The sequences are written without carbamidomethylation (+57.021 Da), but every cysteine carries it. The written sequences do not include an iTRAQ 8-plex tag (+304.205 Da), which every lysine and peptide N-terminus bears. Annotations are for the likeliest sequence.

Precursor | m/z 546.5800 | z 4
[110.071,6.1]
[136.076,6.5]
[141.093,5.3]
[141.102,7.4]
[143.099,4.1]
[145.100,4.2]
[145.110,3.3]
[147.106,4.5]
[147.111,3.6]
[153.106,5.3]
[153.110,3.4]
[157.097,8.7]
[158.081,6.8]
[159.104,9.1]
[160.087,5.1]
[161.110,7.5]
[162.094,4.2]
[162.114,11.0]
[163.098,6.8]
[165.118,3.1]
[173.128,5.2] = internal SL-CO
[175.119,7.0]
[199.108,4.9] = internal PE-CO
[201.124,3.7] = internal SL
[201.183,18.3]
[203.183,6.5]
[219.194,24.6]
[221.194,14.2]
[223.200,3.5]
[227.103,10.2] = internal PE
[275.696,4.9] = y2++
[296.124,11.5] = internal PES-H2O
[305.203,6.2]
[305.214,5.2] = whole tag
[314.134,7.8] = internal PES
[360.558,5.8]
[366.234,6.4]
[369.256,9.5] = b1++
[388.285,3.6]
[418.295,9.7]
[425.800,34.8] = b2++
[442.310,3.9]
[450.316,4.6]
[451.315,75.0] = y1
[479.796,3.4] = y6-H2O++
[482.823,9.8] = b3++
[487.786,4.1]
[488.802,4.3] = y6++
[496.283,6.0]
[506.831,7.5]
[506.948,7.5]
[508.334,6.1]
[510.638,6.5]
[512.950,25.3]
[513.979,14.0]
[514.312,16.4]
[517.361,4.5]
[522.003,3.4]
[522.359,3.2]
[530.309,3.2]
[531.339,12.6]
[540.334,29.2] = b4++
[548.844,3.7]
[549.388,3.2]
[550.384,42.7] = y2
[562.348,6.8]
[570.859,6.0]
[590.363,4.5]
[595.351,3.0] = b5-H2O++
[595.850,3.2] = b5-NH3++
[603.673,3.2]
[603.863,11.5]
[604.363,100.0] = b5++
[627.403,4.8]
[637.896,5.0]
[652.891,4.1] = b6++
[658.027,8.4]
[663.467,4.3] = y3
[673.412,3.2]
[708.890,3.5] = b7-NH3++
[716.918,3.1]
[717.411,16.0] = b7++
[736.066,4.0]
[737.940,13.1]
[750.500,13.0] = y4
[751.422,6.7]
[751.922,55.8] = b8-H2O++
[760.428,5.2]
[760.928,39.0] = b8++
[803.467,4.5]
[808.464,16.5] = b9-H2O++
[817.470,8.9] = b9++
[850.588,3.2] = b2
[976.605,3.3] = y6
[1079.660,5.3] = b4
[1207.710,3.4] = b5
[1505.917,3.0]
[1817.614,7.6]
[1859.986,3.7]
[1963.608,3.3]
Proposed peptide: KLNDQPESLVK
Confidence in the match: 99%
Alternative assignments: n/a
Modified residues: only the fixed ones; Calculated monoisotopic mass: 2182.3089 Da; Precursor error: -8.3 ppm; Share of listed intensity explained: 54%

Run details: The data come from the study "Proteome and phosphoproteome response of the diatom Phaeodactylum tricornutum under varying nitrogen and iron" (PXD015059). Source organism: Phaeodactylum tricornutum. Sample details: material: cells; fraction: fraction 3. Instrument | LTQ Orbitrap Velos.